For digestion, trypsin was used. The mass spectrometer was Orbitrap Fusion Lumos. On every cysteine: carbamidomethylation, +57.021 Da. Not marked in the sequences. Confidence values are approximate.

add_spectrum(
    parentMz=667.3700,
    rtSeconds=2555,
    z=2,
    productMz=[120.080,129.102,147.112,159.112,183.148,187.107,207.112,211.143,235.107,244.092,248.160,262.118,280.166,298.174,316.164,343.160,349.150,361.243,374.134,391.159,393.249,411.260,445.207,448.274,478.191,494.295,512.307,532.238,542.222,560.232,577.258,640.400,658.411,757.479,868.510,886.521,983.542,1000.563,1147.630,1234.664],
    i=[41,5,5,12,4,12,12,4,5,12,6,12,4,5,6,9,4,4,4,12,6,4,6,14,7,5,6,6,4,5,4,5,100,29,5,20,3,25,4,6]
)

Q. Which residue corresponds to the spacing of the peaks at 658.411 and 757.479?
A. The distance between the peaks is 99.068, which fits the residue mass of valine (V), 99.068.

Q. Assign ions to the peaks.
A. y1 at 147.112 | y2 at 248.160 | y3 at 361.243 | y4 at 448.274 | y6 at 658.411 | y7 at 757.479 | y8 at 886.521 | y9 at 1000.563 | y10 at 1147.630 | y11 at 1234.664 | b2 at 187.107 | b5 at 577.258 | y1-H2O at 129.102 | y6-H2O at 640.400 | y8-H2O at 868.510 | y9-NH3 at 983.542 | b3-H2O at 316.164 | b5-NH3 at 560.232 | a2 at 159.112 | internal PL-CO at 183.148 | internal SF-CO at 207.112 | internal PL at 211.143 | internal SF at 235.107 | internal NE at 244.092 | internal FN at 262.118 | internal PLS-H2O at 280.166 | internal PLS at 298.174 | internal NEV at 343.160 | internal SFN at 349.150 | internal FNE at 391.159 | internal PLSL at 411.260 | internal SFNE at 478.191 | internal PLSLT at 512.307 | immonium F at 120.080

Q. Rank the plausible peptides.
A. VSFNEVPLSLTK
Assignment confidence: 99%
Not ruled out: none close

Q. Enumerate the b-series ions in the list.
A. b2 and b5.

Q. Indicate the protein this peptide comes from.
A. Two component transcriptional regulator, winged helix family (Fjoh_1620, A5FJG2), residues 145 to 156.